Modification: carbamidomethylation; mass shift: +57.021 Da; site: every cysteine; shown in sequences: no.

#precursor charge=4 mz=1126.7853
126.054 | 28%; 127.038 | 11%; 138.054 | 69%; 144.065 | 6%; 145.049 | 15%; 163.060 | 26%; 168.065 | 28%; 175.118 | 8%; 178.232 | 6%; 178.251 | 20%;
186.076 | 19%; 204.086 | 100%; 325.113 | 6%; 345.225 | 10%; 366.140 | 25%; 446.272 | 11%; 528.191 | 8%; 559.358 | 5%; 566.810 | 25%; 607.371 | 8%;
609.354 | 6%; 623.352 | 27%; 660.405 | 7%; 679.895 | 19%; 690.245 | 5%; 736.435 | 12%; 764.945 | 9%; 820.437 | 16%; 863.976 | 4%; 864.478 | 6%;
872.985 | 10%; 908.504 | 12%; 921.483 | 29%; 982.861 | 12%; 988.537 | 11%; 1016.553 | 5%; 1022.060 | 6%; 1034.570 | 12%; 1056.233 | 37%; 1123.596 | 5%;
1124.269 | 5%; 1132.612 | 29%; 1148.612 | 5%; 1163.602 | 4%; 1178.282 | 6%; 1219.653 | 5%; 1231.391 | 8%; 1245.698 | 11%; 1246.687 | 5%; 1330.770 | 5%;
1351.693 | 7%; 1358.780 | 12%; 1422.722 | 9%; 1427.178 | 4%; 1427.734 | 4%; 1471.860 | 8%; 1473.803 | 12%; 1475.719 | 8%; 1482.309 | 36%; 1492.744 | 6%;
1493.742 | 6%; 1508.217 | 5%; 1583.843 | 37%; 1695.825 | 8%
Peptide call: LSLHRPALEDLLLGSEAN[Glycan:HexNAc2Hex7]LTCTLTGLR
Certainty: strong
Mods: an N-glycan of composition HexNAc2Hex7 on N18
Calculated monoisotopic mass: 4503.1195 Da
Precursor mass error: -1.6 ppm
Intensity explained: 76%
Order not shown by the fragments: L1-R5, P6-D10, S15-E16, G25-L26
Explained peaks: HexNAc fragment = 138.05, HexNAc fragment = 144.07, HexNAc-2H2O = 168.07, y1 = 175.12, HexNAc-H2O = 186.08, HexNAc = 204.09, y3 = 345.23, HexHexNAc = 366.14, y4 = 446.27, Hex2HexNAc = 528.19, y5 = 559.36, b10(2+) = 566.81, b5 = 607.37, b11(2+) = 623.35, y6 = 660.41, b12(2+) = 679.90, b13(2+) = 736.44, b14(2+) = 764.95, y7 = 820.44, b16-H2O(2+) = 863.98, b16-NH3(2+) = 864.48, b16(2+) = 872.99, b17(2+) = 908.50, y8 = 921.48, Y0(3+) = 988.54, y9-H2O = 1016.55, b19(2+) = 1022.06, y9 = 1034.57, Y1(3+) = 1056.23, b10 = 1132.61, y10 = 1148.61, y11 = 1219.65, b11 = 1245.70, b12 = 1358.78, b13 = 1471.86, y14-NH3 = 1475.72, Y0(2+) = 1482.31, y14 = 1492.74, y14+i = 1493.74, Y1(2+) = 1583.84

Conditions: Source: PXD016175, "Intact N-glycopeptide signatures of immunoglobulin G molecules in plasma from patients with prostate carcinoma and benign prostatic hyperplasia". Sample conditions: organism: Homo sapiens; material: blood plasma, purified IgG; clinical group: benign prostatic hyperplasia; extract: HILIC N-glycopeptide enrichment. The proteins were cleaved with trypsin. Fragmentation by HCD; spectra measured on Orbitrap Fusion Lumos.